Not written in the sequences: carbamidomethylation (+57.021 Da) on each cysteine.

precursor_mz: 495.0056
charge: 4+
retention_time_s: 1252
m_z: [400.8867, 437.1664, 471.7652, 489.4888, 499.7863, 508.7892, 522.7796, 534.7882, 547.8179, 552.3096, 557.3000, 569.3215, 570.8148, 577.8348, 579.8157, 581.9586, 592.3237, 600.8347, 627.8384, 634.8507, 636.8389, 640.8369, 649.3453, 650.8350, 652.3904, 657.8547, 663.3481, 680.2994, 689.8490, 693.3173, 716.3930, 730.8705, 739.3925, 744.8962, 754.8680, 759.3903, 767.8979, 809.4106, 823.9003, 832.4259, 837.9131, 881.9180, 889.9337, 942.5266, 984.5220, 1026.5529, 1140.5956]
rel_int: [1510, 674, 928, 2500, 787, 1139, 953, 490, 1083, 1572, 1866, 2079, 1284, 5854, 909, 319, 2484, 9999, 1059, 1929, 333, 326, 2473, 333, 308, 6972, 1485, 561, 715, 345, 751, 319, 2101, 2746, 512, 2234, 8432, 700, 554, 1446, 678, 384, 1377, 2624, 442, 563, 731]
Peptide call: VVDEGYNPS[+27.9949]YGARPLRR
Assignment confidence: 35%
Competing matches: anything else (65%)
Fragment assignments:
552.3096: y9++
600.8347: y10++
400.8867: y10+++
657.8547: y11++
739.3925: y12++
767.8979: y13++
832.4259: y14++
889.9337: y15++
823.9003: b15++
592.3237: y10-NH3++
649.3453: y11-NH3++
730.8705: y12-NH3++
759.3903: y13-NH3++

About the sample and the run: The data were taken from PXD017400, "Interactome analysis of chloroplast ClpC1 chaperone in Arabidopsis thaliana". Sample source (organism): Arabidopsis thaliana. Experimental condition: material: rosette leaf, StrepTactin affinity eluate. Proteolysis: trypsin. The instrument was Q Exactive.